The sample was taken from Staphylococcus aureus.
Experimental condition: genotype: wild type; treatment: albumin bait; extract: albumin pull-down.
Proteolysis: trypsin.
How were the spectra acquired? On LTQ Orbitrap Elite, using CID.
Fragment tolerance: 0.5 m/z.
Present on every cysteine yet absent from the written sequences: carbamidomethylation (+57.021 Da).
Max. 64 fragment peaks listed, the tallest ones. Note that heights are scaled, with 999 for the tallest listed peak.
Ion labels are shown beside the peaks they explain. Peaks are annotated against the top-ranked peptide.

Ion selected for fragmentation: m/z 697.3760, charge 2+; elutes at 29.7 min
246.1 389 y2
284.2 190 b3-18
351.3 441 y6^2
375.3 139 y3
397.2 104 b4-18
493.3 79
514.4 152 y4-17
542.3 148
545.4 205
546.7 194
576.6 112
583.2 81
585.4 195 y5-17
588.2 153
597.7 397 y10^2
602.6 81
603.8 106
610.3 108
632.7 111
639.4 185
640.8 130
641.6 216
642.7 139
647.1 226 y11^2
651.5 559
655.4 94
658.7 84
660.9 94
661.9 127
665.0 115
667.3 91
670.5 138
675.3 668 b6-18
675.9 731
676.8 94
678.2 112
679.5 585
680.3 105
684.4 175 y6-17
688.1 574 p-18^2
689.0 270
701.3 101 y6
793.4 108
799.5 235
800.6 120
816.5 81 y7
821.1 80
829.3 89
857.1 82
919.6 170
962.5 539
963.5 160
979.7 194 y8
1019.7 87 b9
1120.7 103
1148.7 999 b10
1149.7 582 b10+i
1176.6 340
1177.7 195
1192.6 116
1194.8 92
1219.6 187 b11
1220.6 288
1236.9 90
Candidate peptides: {"TVTIYDVAREAR": 0.99}
Modified residues: none; Molecular formula: C60H100N18O20; Theoretical neutral mass: 1392.7361 Da; Error: +0.9 ppm; Share of listed intensity explained: 42%; Source protein: Catabolite control protein A (ccpA, P67655); Order not shown by the fragments: T3-I4, V7-R9